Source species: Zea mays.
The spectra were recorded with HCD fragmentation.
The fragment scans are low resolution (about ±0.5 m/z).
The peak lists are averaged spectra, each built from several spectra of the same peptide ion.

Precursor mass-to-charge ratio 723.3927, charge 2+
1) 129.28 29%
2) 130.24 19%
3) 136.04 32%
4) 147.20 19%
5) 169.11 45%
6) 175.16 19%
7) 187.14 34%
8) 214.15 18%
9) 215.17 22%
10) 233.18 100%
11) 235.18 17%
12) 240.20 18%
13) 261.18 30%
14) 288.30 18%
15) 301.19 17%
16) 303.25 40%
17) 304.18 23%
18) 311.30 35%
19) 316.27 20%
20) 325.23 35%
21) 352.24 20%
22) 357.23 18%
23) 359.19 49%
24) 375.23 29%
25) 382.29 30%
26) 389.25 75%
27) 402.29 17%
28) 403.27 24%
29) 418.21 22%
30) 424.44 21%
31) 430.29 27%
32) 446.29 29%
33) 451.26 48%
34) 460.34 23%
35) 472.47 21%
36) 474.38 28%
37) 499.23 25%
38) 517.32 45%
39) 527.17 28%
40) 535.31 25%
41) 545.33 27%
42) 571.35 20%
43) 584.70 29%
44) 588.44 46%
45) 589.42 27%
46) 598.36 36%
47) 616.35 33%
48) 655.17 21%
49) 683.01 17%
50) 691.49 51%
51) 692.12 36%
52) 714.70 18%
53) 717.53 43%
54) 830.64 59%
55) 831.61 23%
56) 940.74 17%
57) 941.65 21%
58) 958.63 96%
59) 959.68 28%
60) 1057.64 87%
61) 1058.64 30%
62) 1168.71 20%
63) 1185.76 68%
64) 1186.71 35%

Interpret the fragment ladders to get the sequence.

The precursor ion (m/z 723.3927, charge 2+) has a neutral mass of 1444.771 Da.

The y ladder begins at 19.018 (water plus a proton) and is read from the C-terminus:
y1 147.20: +128.18 = K/Q
y2 303.25: +156.05 = R
y3 418.21: +114.96 = D
y4 517.32: +99.11 = V
y5 588.44: +71.12 = A
y6 717.53: +129.09 = E
y7 830.64: +113.11 = L/I
y8 958.63: +127.99 = K/Q
y9 1057.64: +99.01 = V
y10 1185.76: +128.12 = K/Q
Whole peptide (MH+) minus the last y ion: 260.02 = a mass that would fit E + M, or F + L/I, or L/I + M(+15.99), or P + Y

b ladder, starting at 1.007 for a proton, read from the N-terminus:
b2 261.18: +260.17 = a mass that would fit E + M, or F + L/I, or L/I + M(+15.99), or P + Y
b3 389.25: +128.07 = K/Q
b5 616.35: +227.10 = a mass that would fit A + R, or K/Q + V, or L/I + N

These steps get as far as <gap 260.17>(K/Q)V(K/Q)LEAVDR(K/Q), leaving the gaps open. L = Leu or Ile.

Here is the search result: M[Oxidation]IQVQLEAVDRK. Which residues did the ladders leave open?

M[Oxidation]I weighs 260.119, for the gap of 260.17.
Its calculated mass is 1444.771 Da, and the precursor gives 1444.771.

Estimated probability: 99%
Assigned peaks: 147.20 [y1], 303.25 [y2], 418.21 [y3], 517.32 [y4], 588.44 [y5], 717.53 [y6], 359.19 [y6^2], 830.64 [y7], 958.63 [y8], 1057.64 [y9], 1185.76 [y10], 261.18 [b2], 389.25 [b3], 616.35 [b5], 571.35 [y5-NH3], 1168.71 [y10-NH3], 598.36 [b5-H2O], 233.18 [a2], 460.34 [a4], 714.70 [prec-H2O^2], 831.61 [y7 13C], 959.68 [y8 13C], 1058.64 [y9 13C], 1186.71 [y10 13C]